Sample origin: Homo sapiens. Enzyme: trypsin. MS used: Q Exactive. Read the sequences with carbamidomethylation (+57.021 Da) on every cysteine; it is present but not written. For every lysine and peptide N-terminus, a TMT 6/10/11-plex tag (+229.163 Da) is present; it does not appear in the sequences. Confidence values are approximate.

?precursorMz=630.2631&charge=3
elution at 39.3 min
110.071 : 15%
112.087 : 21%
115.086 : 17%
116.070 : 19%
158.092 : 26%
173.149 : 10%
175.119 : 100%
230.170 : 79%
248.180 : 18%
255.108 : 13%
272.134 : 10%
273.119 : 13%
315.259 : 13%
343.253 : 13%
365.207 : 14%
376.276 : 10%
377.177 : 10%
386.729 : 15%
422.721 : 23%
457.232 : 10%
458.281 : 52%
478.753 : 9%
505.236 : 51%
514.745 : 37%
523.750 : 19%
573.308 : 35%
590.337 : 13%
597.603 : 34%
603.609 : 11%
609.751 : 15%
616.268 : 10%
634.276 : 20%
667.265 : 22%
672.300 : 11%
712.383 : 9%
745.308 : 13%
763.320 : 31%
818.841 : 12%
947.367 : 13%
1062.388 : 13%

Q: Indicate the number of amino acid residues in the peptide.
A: Length: 14 residues.

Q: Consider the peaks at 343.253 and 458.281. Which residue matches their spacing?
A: The interval measures 115.028 and matches aspartate (D), residue mass 115.027.

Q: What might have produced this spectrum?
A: IDDRDS[Phospho]DEEGASDR
Certainty: 99%

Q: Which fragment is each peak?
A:
Imm-R-NH3: 112.087
y1-NH3: 158.092
y1: 175.119
cleaved tag: 230.170
y2-H2O: 272.134
y2-NH3: 273.119
a1: 315.259
b1: 343.253
b4²⁺: 365.207
y3: 377.177
b5²⁺: 422.721
b6-H3PO4²⁺: 457.232
b2: 458.281
y5: 505.236
b7-H3PO4²⁺: 514.745
b3: 573.308
precursor-H3PO4³⁺: 597.603
y11-H3PO4²⁺: 609.751
y6-H2O: 616.268
y6: 634.276
y12-H3PO4²⁺: 667.265
b10-H3PO4²⁺: 672.300
b4-NH3: 712.383
y7-H2O: 745.308
y7: 763.320
y9-H3PO4: 947.367
y10-H3PO4: 1062.388

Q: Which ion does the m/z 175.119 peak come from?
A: Peak m/z 175.119 -> y1: the last residue (R), charge 1+.

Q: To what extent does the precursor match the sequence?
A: The theoretical m/z is 630.2635, which gives an error of -0.6 ppm.

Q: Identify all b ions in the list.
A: b1, b2, b3, b4 and b5.

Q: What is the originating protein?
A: ATP-dependent RNA helicase DDX54 (DDX54, Q8TDD1), residues 777 to 790.